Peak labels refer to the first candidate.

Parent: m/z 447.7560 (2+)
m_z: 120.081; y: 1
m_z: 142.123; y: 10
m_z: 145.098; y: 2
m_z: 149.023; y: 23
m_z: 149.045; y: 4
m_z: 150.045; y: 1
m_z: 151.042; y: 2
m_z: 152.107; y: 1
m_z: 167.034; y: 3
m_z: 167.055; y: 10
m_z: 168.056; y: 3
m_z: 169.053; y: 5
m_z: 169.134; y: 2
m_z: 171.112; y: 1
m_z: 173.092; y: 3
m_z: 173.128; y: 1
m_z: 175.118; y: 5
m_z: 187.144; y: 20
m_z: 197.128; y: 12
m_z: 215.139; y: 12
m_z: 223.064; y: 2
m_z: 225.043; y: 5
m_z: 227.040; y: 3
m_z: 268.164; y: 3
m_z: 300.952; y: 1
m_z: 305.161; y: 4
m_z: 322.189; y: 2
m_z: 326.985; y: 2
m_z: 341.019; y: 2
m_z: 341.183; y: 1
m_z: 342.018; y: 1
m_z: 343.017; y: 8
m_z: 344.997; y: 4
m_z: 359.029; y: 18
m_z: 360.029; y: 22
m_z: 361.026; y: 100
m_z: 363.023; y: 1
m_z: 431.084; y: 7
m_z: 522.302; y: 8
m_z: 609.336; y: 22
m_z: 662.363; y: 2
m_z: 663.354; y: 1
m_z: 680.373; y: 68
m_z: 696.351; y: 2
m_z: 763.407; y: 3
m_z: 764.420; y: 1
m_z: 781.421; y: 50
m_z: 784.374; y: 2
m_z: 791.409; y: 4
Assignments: 680.373 y6, 781.421 y7, 609.336 y5, 187.144 a2, 197.128 b2-H2O, 215.139 b2, 522.302 y4, 175.118 y1, 305.161 y2-NH3, 763.407 y7-H2O, 173.092 internal TA, 268.164 b3-H2O, 145.098 internal TA-CO, 322.189 y2, 662.363 y6-H2O, 120.081 immonium F
Ranked matches: {"ITASSIFR": 0.99}
PTMs: none
Bonds covered: 6 of 7
Protein: EGF-like repeat and discoidin I-like domain-containing protein 3 (EDIL3, O43854)
Residues: 335-342
Taxon: Homo sapiens
Precursor neutral mass: 893.497 Da

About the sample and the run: organism=Homo sapiens. How were the ions fragmented? By HCD.